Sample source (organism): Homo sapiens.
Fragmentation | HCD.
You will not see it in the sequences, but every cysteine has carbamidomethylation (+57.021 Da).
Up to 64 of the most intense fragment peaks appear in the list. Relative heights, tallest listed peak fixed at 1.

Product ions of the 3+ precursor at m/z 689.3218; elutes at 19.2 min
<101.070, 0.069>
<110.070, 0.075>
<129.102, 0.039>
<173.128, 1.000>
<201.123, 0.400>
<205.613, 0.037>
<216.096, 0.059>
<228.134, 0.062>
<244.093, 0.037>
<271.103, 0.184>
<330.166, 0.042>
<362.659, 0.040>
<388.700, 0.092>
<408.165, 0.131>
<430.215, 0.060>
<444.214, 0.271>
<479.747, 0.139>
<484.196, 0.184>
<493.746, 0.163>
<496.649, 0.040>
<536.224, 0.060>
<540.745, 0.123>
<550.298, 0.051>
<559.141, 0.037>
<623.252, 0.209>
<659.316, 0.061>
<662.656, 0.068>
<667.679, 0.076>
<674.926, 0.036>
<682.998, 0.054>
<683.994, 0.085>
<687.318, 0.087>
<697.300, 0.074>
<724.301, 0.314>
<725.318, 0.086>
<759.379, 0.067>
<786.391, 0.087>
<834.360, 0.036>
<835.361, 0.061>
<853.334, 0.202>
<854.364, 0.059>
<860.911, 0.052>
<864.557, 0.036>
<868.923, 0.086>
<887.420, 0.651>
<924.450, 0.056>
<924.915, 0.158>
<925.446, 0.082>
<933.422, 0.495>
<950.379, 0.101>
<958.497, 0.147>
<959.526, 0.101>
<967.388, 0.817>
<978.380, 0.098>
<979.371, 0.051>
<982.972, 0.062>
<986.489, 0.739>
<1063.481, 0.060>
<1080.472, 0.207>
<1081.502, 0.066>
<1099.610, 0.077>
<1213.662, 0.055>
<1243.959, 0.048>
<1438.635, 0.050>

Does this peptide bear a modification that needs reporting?
Nope.

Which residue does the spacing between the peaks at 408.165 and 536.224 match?
A residue mass of 128.059, that of glutamine (Q), matches the observed gap of 128.059.

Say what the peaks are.
101.07 imm(Q)
110.07 imm(H)
173.13 a2
201.12 b2
216.10 int(SQ)
228.13 int(QV)
244.09 int(NE)
271.10 y2
330.17 b3
362.66 y6^2+
408.17 y3
444.21 b8^2+
484.20 y8^2+
493.75 b9^2+
536.22 y4
540.75 y9^2+
623.25 y5
724.30 y6
853.33 y7
887.42 b8
924.92 y16-17^2+
933.42 y16^2+
958.50 a9
967.39 y8
986.49 b9
1080.47 y9

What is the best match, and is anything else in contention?
TVETRDGQVINETSQHHD
Assignment confidence: 99%

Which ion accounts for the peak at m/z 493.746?
m/z 493.746, ion b9^2+, the first 9 residues (TVETRDGQV), charge 2+.

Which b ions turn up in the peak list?
b2, b3, b8 and b9.